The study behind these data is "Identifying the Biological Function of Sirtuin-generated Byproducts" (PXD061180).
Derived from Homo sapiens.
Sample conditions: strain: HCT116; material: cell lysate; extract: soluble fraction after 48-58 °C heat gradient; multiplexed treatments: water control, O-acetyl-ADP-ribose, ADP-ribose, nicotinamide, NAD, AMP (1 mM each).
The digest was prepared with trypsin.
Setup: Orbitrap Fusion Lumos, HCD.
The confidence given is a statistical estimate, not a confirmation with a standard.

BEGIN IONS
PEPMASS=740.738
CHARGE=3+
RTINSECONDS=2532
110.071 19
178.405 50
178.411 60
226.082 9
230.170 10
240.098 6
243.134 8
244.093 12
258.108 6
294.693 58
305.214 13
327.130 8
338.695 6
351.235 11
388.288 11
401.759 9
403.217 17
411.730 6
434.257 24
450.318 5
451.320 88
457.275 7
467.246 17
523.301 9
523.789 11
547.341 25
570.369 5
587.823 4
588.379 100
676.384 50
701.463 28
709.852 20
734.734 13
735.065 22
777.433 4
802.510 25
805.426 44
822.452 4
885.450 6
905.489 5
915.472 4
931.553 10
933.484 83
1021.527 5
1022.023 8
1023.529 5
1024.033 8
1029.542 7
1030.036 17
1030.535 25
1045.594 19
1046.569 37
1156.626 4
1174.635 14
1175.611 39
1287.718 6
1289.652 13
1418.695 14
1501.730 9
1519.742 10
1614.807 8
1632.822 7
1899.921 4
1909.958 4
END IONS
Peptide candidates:
1) (tmtpro)-ELEEQLENETLHK(tmtpro)	confident
PTMs: a TMTpro tag on the N-terminus and a TMTpro tag on K13 | Bond coverage: 12 of 12 | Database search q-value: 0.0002 | From protein: Shootin-1 (SHTN1, A0MZ66) | Species: Homo sapiens | Observed mass: 2219.192 Da | Order taken from the database: none
Peak labels: 110.071 [immonium H] | 226.082 [EN-H2O internal] | 240.098 [EQ-H2O internal] | 243.134 [LE internal] | 244.093 [EN internal] | 258.108 [EQ internal] | 294.693 [y2++] | 305.214 [whole tag] | 351.235 [y3++] | 401.759 [y4++] | 434.257 [b1] | 451.320 [y1] | 457.275 [y5-H2O++] | 523.301 [y6++] | 547.341 [b2] | 570.369 [y2-H2O] | 587.823 [y7++] | 588.379 [y2] | 676.384 [b3] | 701.463 [y3] | 734.734 [parent-H2O+++] | 735.065 [parent-NH3+++] | 777.433 [a4] | 802.510 [y4] | 805.426 [b4] | 885.450 [b12++] | 905.489 [a5] | 915.472 [b5-H2O] | 931.553 [y5] | 933.484 [b5] | 1029.542 [b6-NH3] | 1045.594 [y6] | 1046.569 [b6] | 1156.626 [y7-H2O] | 1174.635 [y7] | 1175.611 [b7] | 1287.718 [y8] | 1289.652 [b8] | 1418.695 [b9] | 1501.730 [b10-H2O] | 1519.742 [b10] | 1614.807 [b11-H2O] | 1632.822 [b11]